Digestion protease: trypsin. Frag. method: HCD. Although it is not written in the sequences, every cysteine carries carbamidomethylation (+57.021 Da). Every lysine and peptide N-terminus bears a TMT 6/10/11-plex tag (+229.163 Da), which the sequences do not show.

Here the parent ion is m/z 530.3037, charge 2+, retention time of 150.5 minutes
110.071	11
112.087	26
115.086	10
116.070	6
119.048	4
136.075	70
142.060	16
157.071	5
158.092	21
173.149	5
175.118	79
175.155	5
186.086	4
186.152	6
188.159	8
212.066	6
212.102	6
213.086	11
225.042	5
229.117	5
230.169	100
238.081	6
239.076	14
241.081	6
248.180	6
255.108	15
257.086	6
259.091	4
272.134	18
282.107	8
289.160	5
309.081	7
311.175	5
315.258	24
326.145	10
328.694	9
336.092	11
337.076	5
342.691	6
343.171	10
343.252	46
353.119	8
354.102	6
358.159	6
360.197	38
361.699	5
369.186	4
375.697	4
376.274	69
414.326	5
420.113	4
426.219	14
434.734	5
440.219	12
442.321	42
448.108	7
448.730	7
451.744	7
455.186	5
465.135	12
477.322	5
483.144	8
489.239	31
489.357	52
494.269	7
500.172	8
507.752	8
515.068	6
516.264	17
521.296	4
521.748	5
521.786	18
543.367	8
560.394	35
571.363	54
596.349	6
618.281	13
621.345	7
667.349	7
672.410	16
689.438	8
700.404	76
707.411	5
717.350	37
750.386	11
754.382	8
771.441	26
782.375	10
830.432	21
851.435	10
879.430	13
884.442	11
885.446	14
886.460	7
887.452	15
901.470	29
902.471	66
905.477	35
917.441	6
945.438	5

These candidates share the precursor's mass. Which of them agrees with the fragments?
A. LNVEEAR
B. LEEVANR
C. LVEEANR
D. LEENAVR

Answer C: LVEEANR.

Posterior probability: 0.99
Peaks accounted for: 230.169 is tag ion, 175.118 is y1, 700.404 is b4, 571.363 is b3, 343.252 is b1, 442.321 is b2, 360.197 is y3, 717.350 is y6, 489.239 is y4, 112.087 is imm R-NH3, 771.441 is b5, 315.258 is a1, 158.092 is y1-NH3, 521.786 is precursor-NH3++, 272.134 is y2-NH3, 672.410 is a4, 618.281 is y5, 343.171 is y3-NH3, 543.367 is a3, 358.159 is internal VEE, 414.326 is a2, 289.160 is y2, 521.296 is precursor-H2O++